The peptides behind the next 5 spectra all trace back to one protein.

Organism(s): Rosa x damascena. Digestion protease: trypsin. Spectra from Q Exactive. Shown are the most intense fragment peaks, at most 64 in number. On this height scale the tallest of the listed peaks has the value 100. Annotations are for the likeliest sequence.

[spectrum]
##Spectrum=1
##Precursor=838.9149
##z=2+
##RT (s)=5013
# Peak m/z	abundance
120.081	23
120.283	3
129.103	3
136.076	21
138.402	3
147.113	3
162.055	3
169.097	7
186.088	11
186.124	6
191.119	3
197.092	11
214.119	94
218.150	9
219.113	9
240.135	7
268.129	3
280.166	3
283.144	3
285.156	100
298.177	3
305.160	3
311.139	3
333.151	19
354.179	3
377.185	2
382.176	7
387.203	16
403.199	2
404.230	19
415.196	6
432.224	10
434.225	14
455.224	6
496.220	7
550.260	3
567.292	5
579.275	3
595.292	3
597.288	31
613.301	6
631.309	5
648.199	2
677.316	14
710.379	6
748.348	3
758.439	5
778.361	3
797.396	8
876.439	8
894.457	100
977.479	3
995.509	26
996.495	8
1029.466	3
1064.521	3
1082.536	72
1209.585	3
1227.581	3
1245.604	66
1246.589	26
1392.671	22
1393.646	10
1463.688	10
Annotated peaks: 147.113 y1, 218.150 y2, 434.225 y4, 597.288 y5, 710.379 y6, 894.457 y8, 995.509 y9, 1082.536 y10, 1245.604 y11, 1392.671 y12, 214.119 b2, 285.156 b3, 432.224 b4, 595.292 b5, 129.103 y1-H2O, 579.275 y5-H2O, 876.439 y8-H2O, 1064.521 y10-H2O, 1227.581 y11-H2O, 197.092 b2-NH3, 268.129 b3-NH3, 415.196 b4-NH3, 186.124 a2, 404.230 a4, 567.292 a5, 186.088 internal NA, 191.119 internal AF-CO, 219.113 internal AF, 280.166 internal PSI-H2O, 283.144 internal FY-CO, 298.177 internal PSI, 311.139 internal FY, 382.176 internal AFY, 496.220 internal NAFY, 677.316 internal PSIYTD, 120.081 immonium F, 136.076 immonium Y
Peptide: VNAFYSTPSIYTDAK
Match confidence: very strong, 99%
Other possibilities: none

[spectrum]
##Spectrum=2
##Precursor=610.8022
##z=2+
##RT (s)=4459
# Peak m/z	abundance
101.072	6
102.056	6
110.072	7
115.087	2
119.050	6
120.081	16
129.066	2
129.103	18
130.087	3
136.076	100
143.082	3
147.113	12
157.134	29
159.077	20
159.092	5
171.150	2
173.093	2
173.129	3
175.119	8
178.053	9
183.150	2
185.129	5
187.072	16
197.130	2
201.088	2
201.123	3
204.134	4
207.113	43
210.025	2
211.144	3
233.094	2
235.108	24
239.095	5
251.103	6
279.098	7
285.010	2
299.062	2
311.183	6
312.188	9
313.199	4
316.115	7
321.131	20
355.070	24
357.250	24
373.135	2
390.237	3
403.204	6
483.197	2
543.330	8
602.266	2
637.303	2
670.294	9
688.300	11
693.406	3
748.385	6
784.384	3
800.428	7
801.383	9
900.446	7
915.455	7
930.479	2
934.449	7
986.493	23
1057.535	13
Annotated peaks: 147.113 y1, 357.250 y3, 543.330 y4, 800.428 y6, 915.455 y7, 986.493 y8, 1057.535 y9, 235.108 b2, 129.103 y1-H2O, 130.087 y1-NH3, 207.113 a2, 115.087 internal AA-CO, 143.082 internal AA, 159.077 internal AD-CO, 183.150 internal PL-CO, 187.072 internal AD, 211.144 internal PL, 316.115 internal ADE, 373.135 internal DEQ, 101.072 immonium Q, 102.056 immonium E, 136.076 immonium Y, 159.092 immonium W
Peptide: YAADEQWPLK
Match confidence: very strong, 99%
Other possibilities: none

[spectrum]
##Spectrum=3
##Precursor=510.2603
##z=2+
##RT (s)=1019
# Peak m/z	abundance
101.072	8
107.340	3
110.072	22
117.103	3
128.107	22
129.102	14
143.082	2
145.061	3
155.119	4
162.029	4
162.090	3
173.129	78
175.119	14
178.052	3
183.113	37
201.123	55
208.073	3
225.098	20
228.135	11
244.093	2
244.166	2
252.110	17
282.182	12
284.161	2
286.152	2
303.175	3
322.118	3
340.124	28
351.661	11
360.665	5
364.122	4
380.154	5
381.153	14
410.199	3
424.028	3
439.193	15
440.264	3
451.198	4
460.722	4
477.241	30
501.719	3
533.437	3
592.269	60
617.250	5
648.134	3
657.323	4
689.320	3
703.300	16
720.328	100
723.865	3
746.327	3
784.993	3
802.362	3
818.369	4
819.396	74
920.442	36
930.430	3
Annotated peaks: 175.119 y1, 303.175 y2, 477.241 y4, 592.269 y5, 720.328 y6, 360.665 y6++, 819.396 y7, 410.199 y7++, 920.442 y8, 460.722 y8++, 201.123 b2, 286.152 y2-NH3, 703.300 y6-NH3, 351.661 y6-H2O++, 802.362 y7-NH3, 183.113 b2-H2O, 282.182 b3-H2O, 173.129 a2, 228.135 internal VQ, 244.093 internal QD, 101.072 immonium Q
Peptide: VTVQDSSQR
Match confidence: very strong, 99%
Other possibilities: none

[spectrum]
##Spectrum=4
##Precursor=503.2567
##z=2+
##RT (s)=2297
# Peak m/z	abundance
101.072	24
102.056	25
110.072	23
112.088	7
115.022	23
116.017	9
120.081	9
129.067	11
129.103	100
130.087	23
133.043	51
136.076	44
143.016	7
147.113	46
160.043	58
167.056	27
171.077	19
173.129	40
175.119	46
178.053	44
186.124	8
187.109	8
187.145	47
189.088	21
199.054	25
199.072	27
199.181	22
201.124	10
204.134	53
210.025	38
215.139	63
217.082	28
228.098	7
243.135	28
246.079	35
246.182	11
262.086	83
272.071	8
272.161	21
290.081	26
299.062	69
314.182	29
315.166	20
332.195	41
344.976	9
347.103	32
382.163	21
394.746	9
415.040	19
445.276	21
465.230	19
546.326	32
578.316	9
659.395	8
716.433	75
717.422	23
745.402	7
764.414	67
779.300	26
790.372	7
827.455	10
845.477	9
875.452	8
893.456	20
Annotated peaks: 147.113 y1, 204.134 y2, 332.195 y3, 445.276 y4, 546.326 y5, 716.433 y7, 845.477 y8, 290.081 b2, 347.103 b3, 129.103 y1-H2O, 130.087 y1-NH3, 186.124 y2-H2O, 187.109 y2-NH3, 314.182 y3-H2O, 315.166 y3-NH3, 272.071 b2-H2O, 133.043 a1, 262.086 a2, 272.161 internal GLT, 101.072 immonium Q, 102.056 immonium E
Peptide: C(+57.02)EGLTIQGK
Match confidence: very strong, 99%
Other possibilities: none

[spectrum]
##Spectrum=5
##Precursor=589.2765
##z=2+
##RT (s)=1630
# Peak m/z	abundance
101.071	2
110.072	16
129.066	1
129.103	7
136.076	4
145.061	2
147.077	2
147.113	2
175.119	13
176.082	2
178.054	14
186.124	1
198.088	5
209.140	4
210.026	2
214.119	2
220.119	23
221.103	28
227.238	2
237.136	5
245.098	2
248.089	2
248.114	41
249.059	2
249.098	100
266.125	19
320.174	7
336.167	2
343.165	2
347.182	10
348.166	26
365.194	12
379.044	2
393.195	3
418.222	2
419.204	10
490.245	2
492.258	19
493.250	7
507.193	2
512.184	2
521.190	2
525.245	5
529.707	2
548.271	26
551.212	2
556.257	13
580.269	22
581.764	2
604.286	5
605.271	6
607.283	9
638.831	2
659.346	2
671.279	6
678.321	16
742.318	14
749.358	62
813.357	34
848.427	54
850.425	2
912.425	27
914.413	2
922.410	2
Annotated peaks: 175.119 y1, 393.195 y3, 556.257 y4, 671.279 y5, 742.318 y6, 813.357 y7, 912.425 y8, 525.245 y9++, 266.125 b2, 365.194 b3, 492.258 y4-CH4SO, 607.283 y5-CH4SO, 678.321 y6-CH4SO, 749.358 y7-CH4SO, 848.427 y8-CH4SO, 493.250 y9-CH4SO++, 248.114 b2-H2O, 249.098 b2-NH3, 347.182 b3-H2O, 348.166 b3-NH3, 418.222 b4-H2O, 419.204 b4-NH3, 490.245 b5-NH3, 604.286 b6-H2O, 605.271 b6-NH3, 101.071 a1, 580.269 prec-H2O++, 209.140 internal HV-CO, 237.136 internal HV, 110.072 immonium H, 136.076 immonium Y
Peptide: QHVAADYAM(+15.99)R
Match confidence: very strong, 99%
Other possibilities: none

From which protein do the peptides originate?
Alpha-mannosidase (RchiOBHm_Chr2g0176491, A0A2P6S6R7, Rosa chinensis).

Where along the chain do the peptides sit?
VNAFYSTPSIYTDAK (320-334), YAADEQWPLK (335-344), QHVAADYAMR (421-430), VTVQDSSQR (514-522), CEGLTIQGK (836-844).

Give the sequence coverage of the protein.
Together they cover 53 out of 1021 residues (5%).